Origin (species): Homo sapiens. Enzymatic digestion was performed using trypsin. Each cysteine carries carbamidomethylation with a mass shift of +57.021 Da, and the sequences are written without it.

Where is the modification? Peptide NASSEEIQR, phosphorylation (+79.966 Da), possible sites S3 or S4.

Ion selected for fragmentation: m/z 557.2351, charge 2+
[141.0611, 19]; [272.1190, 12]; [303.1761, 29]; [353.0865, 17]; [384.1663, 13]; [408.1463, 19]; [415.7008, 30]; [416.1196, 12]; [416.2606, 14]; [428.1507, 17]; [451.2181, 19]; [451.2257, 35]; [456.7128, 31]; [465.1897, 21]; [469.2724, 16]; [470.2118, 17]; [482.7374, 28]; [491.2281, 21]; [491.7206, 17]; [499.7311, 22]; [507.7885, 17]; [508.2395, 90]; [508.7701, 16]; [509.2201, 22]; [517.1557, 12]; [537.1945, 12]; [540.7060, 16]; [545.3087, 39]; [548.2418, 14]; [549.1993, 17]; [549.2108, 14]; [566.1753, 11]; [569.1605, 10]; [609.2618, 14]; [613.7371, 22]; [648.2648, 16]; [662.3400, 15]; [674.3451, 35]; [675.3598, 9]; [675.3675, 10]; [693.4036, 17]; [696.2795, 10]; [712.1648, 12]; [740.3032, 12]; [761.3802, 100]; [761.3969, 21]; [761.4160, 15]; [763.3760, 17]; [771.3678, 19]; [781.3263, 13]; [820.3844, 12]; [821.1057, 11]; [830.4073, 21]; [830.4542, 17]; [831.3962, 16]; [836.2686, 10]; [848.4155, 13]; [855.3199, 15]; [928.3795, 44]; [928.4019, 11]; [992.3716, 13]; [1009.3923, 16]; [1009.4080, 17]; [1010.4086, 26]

Looking at b3 at 353.0865 and y6 at 761.3802, the match is with S3, not with S4. Position of the modification: S3. Written out: NAS(ph)SEEIQR.

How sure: firm
Matched peaks: 303.1761 is y2, 416.2606 is y3, 545.3087 is y4, 674.3451 is y5, 761.3802 is y6, 928.3795 is y7, 353.0865 is b3, 569.1605 is b5, 830.4073 is y7-H3PO4, 415.7008 is y7-H3PO4^2+, 451.2257 is y8-H3PO4^2+, 508.2395 is precursor-H3PO4^2+